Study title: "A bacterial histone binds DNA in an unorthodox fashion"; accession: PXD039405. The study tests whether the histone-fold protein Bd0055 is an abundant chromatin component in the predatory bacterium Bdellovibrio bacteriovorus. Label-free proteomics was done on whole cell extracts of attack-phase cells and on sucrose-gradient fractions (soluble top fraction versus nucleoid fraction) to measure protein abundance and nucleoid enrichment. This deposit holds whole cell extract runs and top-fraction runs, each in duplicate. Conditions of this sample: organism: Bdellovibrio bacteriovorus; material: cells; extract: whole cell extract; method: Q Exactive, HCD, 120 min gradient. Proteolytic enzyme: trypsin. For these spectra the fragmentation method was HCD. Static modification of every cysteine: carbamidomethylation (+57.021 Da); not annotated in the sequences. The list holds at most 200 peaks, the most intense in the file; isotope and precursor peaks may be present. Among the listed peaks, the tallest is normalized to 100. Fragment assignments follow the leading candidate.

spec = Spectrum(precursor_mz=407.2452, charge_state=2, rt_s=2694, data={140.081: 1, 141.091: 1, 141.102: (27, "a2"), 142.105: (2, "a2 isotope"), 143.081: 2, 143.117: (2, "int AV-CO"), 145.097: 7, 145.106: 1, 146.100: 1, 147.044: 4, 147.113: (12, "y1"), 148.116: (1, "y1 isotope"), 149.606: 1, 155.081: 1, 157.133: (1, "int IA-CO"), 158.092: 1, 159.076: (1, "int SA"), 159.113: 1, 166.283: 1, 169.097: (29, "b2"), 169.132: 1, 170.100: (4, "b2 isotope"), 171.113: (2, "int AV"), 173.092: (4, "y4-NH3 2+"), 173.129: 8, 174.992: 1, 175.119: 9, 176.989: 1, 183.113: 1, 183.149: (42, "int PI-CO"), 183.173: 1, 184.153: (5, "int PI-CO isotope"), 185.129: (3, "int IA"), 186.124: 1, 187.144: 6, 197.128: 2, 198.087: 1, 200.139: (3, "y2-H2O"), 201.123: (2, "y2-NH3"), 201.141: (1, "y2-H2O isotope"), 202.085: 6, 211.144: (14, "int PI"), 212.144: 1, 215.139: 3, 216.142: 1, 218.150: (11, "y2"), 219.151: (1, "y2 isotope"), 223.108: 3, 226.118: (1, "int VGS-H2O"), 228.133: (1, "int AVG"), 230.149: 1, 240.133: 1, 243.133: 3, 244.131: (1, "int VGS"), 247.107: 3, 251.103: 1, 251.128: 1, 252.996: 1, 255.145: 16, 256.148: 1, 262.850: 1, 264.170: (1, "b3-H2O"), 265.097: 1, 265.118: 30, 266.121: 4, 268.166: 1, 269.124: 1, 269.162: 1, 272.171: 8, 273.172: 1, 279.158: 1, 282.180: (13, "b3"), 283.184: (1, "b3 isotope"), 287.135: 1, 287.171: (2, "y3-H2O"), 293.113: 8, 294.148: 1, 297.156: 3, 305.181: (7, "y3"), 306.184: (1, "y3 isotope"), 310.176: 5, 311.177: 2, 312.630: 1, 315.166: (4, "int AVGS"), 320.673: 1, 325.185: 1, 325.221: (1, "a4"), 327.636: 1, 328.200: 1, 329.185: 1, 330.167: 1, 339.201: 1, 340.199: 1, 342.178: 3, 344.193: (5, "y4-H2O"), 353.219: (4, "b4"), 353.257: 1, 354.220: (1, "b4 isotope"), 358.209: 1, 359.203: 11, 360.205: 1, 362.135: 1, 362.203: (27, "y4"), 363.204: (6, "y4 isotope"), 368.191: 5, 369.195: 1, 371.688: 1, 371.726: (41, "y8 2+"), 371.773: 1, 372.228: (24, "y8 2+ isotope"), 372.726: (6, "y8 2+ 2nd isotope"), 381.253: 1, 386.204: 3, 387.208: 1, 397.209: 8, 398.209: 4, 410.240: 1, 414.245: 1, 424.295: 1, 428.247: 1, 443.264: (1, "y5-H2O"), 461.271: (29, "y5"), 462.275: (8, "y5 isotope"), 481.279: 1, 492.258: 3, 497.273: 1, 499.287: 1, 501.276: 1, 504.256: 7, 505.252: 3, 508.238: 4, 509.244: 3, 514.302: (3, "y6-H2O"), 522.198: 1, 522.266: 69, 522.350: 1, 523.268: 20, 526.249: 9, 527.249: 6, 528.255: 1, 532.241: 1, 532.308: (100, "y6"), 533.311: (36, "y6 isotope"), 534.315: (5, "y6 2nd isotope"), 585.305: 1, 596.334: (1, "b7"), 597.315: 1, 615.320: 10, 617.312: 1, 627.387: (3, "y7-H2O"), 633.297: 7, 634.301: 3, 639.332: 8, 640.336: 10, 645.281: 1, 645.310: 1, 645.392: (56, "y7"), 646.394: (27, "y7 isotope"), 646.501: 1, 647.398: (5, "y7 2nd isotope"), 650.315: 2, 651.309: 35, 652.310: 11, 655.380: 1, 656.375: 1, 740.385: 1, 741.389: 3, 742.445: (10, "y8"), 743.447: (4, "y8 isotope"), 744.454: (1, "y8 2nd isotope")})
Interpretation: APIAVGSAK [99%]
PTMs: none
Formula: C36H64N10O11
Theoretical neutral mass: 812.4756 Da
Mass error: +0.3 ppm
Backbone bonds with an ion: 8 of 8
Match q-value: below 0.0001
Precursor neutral mass: 812.476 Da
Residues the ladder does not order: none
Probably mixed in: ATIESYK/2 at m/z 406.21, with 310.176 (y2), 397.209 (y3), 526.249 (y4), 639.332 (y5), 740.385 (y6)